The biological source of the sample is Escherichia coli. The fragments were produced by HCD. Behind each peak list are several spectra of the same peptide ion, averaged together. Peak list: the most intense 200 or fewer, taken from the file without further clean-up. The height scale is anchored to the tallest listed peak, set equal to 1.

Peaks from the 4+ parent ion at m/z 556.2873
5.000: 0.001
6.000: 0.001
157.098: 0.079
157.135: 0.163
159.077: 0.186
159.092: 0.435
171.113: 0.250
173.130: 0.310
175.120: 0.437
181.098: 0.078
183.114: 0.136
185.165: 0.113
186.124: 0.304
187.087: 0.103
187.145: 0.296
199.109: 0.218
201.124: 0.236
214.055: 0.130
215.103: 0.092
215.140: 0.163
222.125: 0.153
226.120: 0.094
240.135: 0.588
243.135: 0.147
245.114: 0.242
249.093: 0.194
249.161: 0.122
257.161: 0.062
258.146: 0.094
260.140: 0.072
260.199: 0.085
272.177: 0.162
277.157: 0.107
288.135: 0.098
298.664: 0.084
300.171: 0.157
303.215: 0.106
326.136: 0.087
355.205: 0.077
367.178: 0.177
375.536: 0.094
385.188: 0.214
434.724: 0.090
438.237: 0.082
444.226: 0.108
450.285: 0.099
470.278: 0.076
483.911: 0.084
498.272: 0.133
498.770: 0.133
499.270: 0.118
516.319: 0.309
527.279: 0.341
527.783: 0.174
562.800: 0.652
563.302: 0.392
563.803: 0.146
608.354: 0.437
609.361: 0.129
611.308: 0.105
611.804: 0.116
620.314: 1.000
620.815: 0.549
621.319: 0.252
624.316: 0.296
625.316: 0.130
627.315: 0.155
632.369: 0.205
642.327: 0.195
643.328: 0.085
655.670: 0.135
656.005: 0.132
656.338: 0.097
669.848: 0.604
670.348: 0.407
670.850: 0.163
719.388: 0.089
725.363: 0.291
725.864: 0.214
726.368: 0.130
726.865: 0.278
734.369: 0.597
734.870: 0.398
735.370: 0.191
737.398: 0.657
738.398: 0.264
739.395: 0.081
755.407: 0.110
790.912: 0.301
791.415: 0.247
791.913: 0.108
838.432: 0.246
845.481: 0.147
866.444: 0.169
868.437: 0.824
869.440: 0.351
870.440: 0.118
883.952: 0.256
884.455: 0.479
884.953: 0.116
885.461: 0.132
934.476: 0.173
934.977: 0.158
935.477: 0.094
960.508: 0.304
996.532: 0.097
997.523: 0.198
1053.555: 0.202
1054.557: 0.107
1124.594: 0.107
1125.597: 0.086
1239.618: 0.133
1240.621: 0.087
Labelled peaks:
- y1 +R, 175.120
- y2 +K, 303.215
- y3 +F, 450.285
- y5 +GT, 608.354
- y6 +E, 737.398
- y7 +M, 868.437
- y7(2+), 434.724
- y8 +K, 996.532
- y8(2+), 498.770
- y9 +G, 1053.555
- y9(2+), 527.279
- y10 +A, 1124.594
- y10(2+), 562.800
- y10(3+), 375.536
- y11 +D, 1239.618
- y11(2+), 620.314
- y12(2+) +V, 669.848
- y13(2+) +E, 734.369
- y14(2+) +L, 790.912
- y15(2+) +W, 883.952
- y16(2+) +T, 934.476
- y17(3+) +P, 655.670
- b2 +EK, 258.146
- b5 +PTW, 642.327
- b6 +L, 755.407
- b7 +E, 884.455
- y6-H2O, 719.388
- y11-H2O(2+), 611.308
- y11-NH3(2+), 611.804
- y13-H2O(2+), 725.363
- b2-H2O, 240.135
- b4-H2O, 438.237
- b5-H2O, 624.316
- b7-H2O, 866.444
- internal GT, 159.077
- internal PT-CO, 171.113
- internal PT-H2O, 181.098
- internal GK, 186.124
- internal PT, 199.109
- internal VD, 215.103
- internal LE-CO, 215.140
- internal LE, 243.135
- internal AGK, 257.161
- internal KM, 260.140
- internal WL-CO, 272.177
- internal TW, 288.135
- internal WL, 300.171
- internal PTW-H2O, 367.178
- internal PTW, 385.188
- internal PTWL, 498.272
- internal PTWLE, 627.315
- immonium W, 159.092
- y8(2+) M+1, 499.270
- y9(2+) M+1, 527.783
- y10(2+) M+1, 563.302
- y10(2+) M+2, 563.803
- y5 M+1, 609.361
- y11(2+) M+1, 620.815
- y11(2+) M+2, 621.319
- b5-H2O M+1, 625.316
- b5 M+1, 643.328
- y17(3+) M+1, 656.005
- y17(3+) M+2, 656.338
- y12(2+) M+1, 670.348
- y12(2+) M+2, 670.850
- y13-H2O(2+) M+1, 725.864
- y13-H2O(2+) M+2, 726.368
- y13(2+) M+1, 734.870
- y13(2+) M+2, 735.370
- y6 M+1, 738.398
- y6 M+2, 739.395
- y14(2+) M+1, 791.415
- y14(2+) M+2, 791.913
- y7 M+1, 869.440
- y7 M+2, 870.440
- b7 M+1, 885.461
- y16(2+) M+1, 934.977
- y16(2+) M+2, 935.477
- y9 M+1, 1054.557
- y10 M+1, 1125.597
- y11 M+1, 1240.621
Rank 1: EKPTWLEVDAGKMEGTFKR (99%)
Formula: C99H156N26O30S
Calculated mass: 2221.1201 Da
Bonds covered: 16 of 18
Protein match: Small ribosomal subunit protein uS4 (rpsD, P0A7V8)
Position in protein: 166-184
Order not fixed by the main ion series: E1-K2, G15-T16